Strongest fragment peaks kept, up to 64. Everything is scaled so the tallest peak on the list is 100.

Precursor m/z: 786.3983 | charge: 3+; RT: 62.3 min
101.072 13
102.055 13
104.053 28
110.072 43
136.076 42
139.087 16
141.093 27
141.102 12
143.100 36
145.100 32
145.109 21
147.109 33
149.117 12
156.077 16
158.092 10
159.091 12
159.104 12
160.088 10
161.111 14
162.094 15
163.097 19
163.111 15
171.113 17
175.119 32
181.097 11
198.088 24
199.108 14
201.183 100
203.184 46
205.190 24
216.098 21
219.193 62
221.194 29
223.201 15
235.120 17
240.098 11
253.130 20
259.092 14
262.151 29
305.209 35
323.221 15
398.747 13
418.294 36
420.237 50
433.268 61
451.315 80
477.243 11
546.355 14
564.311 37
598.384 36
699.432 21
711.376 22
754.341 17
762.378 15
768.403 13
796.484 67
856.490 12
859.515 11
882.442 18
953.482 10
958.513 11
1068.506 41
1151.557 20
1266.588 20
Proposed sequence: (+304.21)-QMFGNADMNTFPTFK(+304.21) (firm)
Formula: C92[13C]14H161N25[15N]2O29S2; Precursor error: -3.2 ppm; Explained intensity: 31%; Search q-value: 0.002; Protein's organism: Homo sapiens; Neutral mass: 2356.173 Da; Order not shown by the fragments: M8-F11
Fragment ions:
101.072 13 immonium Q
102.055 13 ?
104.053 28 immonium M
110.072 43 ?
136.076 42 ?
139.087 16 ?
141.093 27 ?
141.102 12 ?
143.100 36 ?
145.100 32 ?
145.109 21 ?
147.109 33 ?
149.117 12 ?
156.077 16 ?
158.092 10 ?
159.091 12 ?
159.104 12 ?
160.088 10 ?
161.111 14 ?
162.094 15 ?
163.097 19 ?
163.111 15 ?
171.113 17 ?
175.119 32 ?
181.097 11 ?
198.088 24 ?
199.108 14 ?
201.183 100 ?
203.184 46 ?
205.190 24 ?
216.098 21 ?
219.193 62 ?
221.194 29 ?
223.201 15 ?
235.120 17 ?
240.098 11 ?
253.130 20 ?
259.092 14 ?
262.151 29 ?
305.209 35 cleaved tag
323.221 15 ?
398.747 13 y(4)²⁺
418.294 36 ?
420.237 50 ?
433.268 61 b(1)
451.315 80 y(1)
477.243 11 ?
546.355 14 ?
564.311 37 b(2)
598.384 36 y(2)
699.432 21 y(3)
711.376 22 b(3)
754.341 17 ?
762.378 15 ?
768.403 13 b(4)
796.484 67 y(4)
856.490 12 ?
859.515 11 ?
882.442 18 b(5)
953.482 10 b(6)
958.513 11 ?
1068.506 41 b(7)
1151.557 20 ?
1266.588 20 ?

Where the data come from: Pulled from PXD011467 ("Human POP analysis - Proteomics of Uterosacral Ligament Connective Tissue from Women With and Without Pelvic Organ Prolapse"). This one is from Homo sapiens. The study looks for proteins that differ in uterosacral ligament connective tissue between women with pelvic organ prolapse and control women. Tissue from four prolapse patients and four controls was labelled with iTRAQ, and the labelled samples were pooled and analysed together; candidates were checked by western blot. The sample: material: uterosacral ligament connective tissue. The sample was digested using trypsin. MS/MS acquired on Q Exactive.